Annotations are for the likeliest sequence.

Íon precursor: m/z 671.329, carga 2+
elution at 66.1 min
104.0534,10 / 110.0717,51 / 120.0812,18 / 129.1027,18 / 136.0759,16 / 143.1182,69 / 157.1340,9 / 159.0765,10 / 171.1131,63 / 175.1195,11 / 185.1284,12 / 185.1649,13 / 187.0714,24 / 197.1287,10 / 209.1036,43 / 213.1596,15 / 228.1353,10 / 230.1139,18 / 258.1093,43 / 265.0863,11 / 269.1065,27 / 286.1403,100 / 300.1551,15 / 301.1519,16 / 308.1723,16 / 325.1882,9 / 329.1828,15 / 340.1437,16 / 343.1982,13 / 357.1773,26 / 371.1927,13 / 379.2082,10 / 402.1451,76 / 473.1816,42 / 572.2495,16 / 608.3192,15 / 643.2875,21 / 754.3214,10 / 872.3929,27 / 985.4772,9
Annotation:
104.0534 Imm-M
110.0717 Imm-H
143.1182 a2
157.1340 AL-CO internal
159.0765 AD-CO internal
171.1131 b2
185.1284 AL internal
187.0714 AD internal
209.1036 AH internal
230.1139 TQ internal
258.1093 ADA internal
265.0863 y2
269.1065 HM internal
286.1403 b3
300.1551 DAL internal
301.1519 TQA internal
308.1723 VAH internal
325.1882 LTQ-H2O internal
329.1828 a4
340.1437 AHM internal
343.1982 LTQ internal
357.1773 b4
371.1927 ADAL internal
379.2082 AVAH internal
402.1451 y3
473.1816 y4
572.2495 y5
643.2875 y6
754.3214 y7-NH3
872.3929 y8
985.4772 y9
Likeliest peptide: VADALTQAVAHMD (confidence 0.99)
Modifications: none | Elemental formula: C56H92N16O20S | Share of listed intensity explained: 87% | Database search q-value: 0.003 | Termini: one end was not made by the enzyme | Order not shown by the fragments: V1-A2, T6-Q7, M12-D13

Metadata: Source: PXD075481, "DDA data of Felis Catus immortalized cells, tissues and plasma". organism=Felis catus. Conditions of this sample: material: brain tissue; health: healthy. Proteolysis: trypsin. Fragmentation: HCD; instrument: Q Exactive HF.